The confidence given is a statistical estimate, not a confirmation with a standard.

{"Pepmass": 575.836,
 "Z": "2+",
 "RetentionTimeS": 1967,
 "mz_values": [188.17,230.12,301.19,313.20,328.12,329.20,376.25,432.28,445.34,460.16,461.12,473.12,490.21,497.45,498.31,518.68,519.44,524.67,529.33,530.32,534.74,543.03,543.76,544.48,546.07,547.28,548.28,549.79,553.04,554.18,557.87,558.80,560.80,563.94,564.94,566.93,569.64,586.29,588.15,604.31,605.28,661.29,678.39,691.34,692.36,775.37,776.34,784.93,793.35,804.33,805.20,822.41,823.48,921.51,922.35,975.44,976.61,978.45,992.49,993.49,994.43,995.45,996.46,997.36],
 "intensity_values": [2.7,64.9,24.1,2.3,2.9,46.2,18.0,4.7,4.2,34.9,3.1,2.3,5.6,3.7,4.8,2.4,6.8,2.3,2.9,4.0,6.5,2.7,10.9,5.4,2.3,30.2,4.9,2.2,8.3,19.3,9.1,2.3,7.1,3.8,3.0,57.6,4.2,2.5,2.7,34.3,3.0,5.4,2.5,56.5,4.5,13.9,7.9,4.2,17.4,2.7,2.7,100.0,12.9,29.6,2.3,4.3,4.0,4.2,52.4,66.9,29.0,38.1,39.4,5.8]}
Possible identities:
  (tmt)-VMSGGNK(tmt) [99%]
Modified residues: a TMT 6/10/11-plex tag on the N-terminus and a TMT 6/10/11-plex tag on K7 | Elemental formula: C43[13C]8H89N11[15N]2O14S | Intensity explained: 48% | Bonds covered: 5 of 6 | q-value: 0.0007 | Protein's organism: Mus musculus | Measured neutral mass: 1149.657 Da
Fragment annotation:
- y1, 376.25
- y2, 490.21
- y4, 604.31
- y5, 691.34
- y6, 822.41
- b1, 329.20
- b2, 460.16
- b5, 661.29
- b6, 775.37
- y3-NH3, 530.32
- y6-H2O, 804.33
- a1, 301.19
- a2, 432.28
- y3 or b3, 547.28
- parent-H2O++, 566.93
- b2 isotope, 461.12
- y4 isotope, 605.28
- y5 isotope, 692.36
- b6 isotope, 776.34
- y6 isotope, 823.48

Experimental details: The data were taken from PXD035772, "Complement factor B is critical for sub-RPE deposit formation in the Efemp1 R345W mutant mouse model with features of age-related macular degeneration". Taxon: Mus musculus. The enzyme used for digestion was trypsin. Measured on Orbitrap Fusion Lumos (CID). Low-resolution MS/MS; allow 0.5 m/z on fragment masses.